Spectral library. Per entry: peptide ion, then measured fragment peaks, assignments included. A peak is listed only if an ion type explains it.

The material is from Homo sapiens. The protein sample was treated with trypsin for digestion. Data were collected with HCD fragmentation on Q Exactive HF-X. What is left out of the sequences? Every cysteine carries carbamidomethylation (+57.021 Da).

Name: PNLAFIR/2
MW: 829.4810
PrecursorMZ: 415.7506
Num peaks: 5
212.103 84 b_2
435.273 45 y_3
506.314 50 y_4
619.403 66 y_5
733.439 100 y_6
Confidence in the match: 98%

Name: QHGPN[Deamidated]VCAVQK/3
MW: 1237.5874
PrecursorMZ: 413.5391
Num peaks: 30
101.072 12 a_1
110.072 27 Imm-H
129.103 59 y_1-H2O
130.087 28 y_1-NH3
133.044 51 Imm-C(cam)
143.118 10 AV-CO internal
147.114 43 y_1
171.114 9 AV internal
204.082 15 CA-CO internal
228.135 15 VQ internal
232.076 38 CA internal
248.116 19 b_2-H2O
249.100 37 b_2-NH3
257.162 31 y_2-H2O
258.145 43 y_2-NH3
259.113 21 b_5-H2O^2+
266.127 20 b_2
268.119 45 b_5^2+
275.173 37 y_2
294.650 23 y_5-NH3^2+
306.121 18 b_3-NH3
331.145 44 VCA internal
374.242 27 y_3
445.279 36 y_4
517.220 40 b_5-H2O
518.204 67 b_5-NH3
535.230 20 b_5
588.283 12 y_5-NH3
605.312 100 y_5
634.300 9 b_6
Confidence in the match: 95%

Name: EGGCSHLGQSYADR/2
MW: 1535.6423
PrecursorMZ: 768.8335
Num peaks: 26
175.120 47 y_1
225.099 10 SH internal
226.084 8 b_3-H2O
290.146 8 y_2
361.184 11 y_3
404.123 7 b_4
523.757 15 y_9^2+
524.250 18 y_4
567.278 13 y_10^2+
600.223 15 a_6
610.203 19 b_6-H2O
611.280 24 y_5
628.223 30 b_6
647.285 10 y_11^2+
675.798 14 y_12^2+
704.305 20 y_13^2+
713.301 21 a_7
723.292 16 b_7-H2O
741.303 22 b_7
759.829 98 p-H2O^2+
796.361 100 y_7
909.449 63 y_8
926.381 9 b_9
1046.496 16 y_9
1133.537 25 y_10
1158.465 8 b_11-H2O
Confidence in the match: 99%

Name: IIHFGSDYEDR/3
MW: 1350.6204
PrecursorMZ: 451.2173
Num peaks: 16
102.056 10 Imm-E
110.072 33 Imm-H
120.082 30 Imm-F
136.077 100 Imm-Y
175.121 64 y_1
199.182 9 a_2
290.148 33 y_2
291.632 5 y_4^2+
364.235 19 b_3
398.220 5 IHF internal
401.177 6 y_3-H2O
419.190 50 y_3
563.239 10 y_9^2+
582.254 25 y_4
841.331 11 y_7
988.403 11 y_8
Confidence in the match: 99%

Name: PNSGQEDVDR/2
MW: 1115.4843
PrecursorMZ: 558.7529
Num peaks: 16
175.120 90 y_1
184.108 24 a_2
202.083 14 NS internal
212.103 96 b_2
290.146 15 y_2
299.136 21 b_3
389.216 41 y_3
504.244 18 y_4
550.239 21 p-NH3^2+
550.739 21 p-NH3^2+ iso1
633.285 30 y_5
761.345 16 y_6
818.364 38 y_7
905.404 100 y_8
1002.416 21 y_9-NH3
1019.450 62 y_9
Confidence in the match: 99%